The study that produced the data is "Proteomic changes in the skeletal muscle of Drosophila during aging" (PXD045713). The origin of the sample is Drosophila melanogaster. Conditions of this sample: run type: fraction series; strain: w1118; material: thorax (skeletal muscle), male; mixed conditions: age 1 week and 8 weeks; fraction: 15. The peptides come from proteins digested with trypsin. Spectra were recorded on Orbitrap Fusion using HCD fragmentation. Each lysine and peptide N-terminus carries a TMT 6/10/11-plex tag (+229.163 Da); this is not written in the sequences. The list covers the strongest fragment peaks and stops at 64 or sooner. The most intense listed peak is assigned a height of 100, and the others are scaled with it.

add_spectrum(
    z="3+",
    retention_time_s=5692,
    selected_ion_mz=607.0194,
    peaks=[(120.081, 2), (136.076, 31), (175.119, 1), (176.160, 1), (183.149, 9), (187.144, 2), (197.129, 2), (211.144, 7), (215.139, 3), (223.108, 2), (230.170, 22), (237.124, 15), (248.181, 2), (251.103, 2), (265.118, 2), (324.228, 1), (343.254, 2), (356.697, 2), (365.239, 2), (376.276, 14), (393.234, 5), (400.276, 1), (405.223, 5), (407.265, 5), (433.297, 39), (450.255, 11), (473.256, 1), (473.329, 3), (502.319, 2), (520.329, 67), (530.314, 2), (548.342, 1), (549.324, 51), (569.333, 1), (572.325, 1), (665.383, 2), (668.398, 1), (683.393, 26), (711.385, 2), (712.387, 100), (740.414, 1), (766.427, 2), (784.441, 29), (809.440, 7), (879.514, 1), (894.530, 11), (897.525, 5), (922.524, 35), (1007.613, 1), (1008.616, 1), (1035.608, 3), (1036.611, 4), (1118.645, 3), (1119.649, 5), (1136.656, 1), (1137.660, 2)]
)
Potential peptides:
1. YGVYPLITYSGK, 99%
Mods: only the fixed ones
Chemical formula: C82[13C]8H137N15[15N]2O22
Calculated mass: 1818.0333 Da
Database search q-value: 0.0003
Protein match: Nuclear receptor-binding protein homolog (Madm, Q9Y0Y6)
Protein positions: 451-462
Measured neutral mass: 1818.036 Da
Annotation: b4 712.39, y3 520.33, b3 549.32, y2 433.30, b6 922.52, imm(Y) 136.08, y5 784.44, y4 683.39, cleaved tag 230.17, internal-TY-28 237.12, y1 376.28, b2 450.26, a6 894.53, internal-PL-28 183.15, internal-PL 211.14, b5 809.44, y6 897.53, b8-18 isotope 1119.65, b1 393.23, b7 isotope 1036.61, b8-18 1118.65, b7 1035.61, internal-IT 215.14, internal-TY 265.12, internal-IT-18 197.13, y5-18 766.43, y3-18 502.32, internal-YS-28 223.11, y4-18 665.38, internal-IT-28 187.14, a1 365.24, internal-YS 251.10, a7 isotope 1008.62, b8 1136.66, y6-18 879.51, internal-PLI 324.23, a7 1007.61